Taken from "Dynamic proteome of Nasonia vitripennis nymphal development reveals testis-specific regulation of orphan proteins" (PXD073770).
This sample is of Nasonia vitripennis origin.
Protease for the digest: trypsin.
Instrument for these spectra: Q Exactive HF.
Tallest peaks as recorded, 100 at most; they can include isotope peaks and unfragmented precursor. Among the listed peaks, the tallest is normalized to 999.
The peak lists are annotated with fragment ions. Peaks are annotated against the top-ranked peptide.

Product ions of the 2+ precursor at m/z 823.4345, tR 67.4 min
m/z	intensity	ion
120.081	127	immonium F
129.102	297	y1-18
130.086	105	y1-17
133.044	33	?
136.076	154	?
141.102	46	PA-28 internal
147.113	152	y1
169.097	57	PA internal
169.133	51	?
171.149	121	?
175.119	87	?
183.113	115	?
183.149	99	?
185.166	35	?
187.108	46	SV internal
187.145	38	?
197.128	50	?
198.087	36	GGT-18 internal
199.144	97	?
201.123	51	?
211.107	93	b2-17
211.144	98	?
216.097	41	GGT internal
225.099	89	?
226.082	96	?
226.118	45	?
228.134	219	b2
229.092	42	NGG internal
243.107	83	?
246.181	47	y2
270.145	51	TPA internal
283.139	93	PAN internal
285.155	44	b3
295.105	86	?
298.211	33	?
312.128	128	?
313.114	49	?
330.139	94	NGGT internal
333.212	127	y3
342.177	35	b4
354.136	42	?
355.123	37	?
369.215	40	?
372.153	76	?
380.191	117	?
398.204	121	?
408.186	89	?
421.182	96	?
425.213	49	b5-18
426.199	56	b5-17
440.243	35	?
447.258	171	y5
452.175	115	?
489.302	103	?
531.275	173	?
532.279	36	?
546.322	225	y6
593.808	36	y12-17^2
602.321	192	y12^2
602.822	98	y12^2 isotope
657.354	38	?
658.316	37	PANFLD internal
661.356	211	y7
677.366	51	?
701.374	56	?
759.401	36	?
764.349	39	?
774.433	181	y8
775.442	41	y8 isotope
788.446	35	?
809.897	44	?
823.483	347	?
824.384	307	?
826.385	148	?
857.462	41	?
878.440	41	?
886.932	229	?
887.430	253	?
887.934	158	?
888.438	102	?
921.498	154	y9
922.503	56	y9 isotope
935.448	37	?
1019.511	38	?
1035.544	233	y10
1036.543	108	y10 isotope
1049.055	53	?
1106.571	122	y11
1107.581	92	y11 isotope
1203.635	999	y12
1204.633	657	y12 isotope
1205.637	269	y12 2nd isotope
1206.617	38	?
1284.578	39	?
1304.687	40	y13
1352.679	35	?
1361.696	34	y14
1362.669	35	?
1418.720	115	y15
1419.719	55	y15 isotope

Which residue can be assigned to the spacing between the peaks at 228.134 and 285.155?
The residue mass of glycine (G) is 57.021, which matches the gap of 57.021.

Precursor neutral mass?
Take the m/z, subtract 1.00728, multiply what remains by 2, and you get 1644.854 Da.

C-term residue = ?
Lysine, K.

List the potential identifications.
LNGGTPANFLDVGGSVK (high, 99%)
Another precursor seems to contribute: QNEPLIPGHEFC[+57.0215]GTVEAVGVSVK/3 at m/z 823.08, with b2 243.107 | b3 372.153 | y5 489.302 | y8 788.446 | y13 1352.679